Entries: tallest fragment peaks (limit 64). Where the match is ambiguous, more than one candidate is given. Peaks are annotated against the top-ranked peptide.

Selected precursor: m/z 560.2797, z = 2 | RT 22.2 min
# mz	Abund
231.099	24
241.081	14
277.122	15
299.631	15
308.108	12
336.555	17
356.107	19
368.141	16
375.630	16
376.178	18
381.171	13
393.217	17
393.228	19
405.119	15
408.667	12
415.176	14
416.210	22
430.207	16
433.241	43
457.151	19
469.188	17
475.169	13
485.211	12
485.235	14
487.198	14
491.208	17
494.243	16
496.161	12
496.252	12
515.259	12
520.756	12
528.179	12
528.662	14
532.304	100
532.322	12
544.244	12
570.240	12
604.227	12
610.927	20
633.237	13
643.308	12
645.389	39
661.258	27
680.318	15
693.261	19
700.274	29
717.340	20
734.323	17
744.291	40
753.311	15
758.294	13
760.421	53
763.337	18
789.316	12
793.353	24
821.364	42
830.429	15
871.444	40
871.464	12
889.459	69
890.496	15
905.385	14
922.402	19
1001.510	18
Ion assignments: 231.099 b2; 416.210 y4-17; 433.241 y4; 457.151 b4-18; 475.169 b4; 532.304 y5; 570.240 b5-18; 645.389 y6; 760.421 y7; 871.444 y8-18; 889.459 y8
Match: TEEDLVNATK (confidence 0.99)
PTMs: none
Chemical formula: C46H78N12O20
Monoisotopic mass: 1118.5455 Da
Error: -0.6 ppm
Explained intensity: 33%
Bond coverage: 5 of 9
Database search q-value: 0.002
Order not shown by the fragments: T1-E2, N7-K10

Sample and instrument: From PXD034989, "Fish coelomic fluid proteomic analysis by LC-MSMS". The digest was prepared with trypsin. Instrument for these spectra: timsTOF Pro.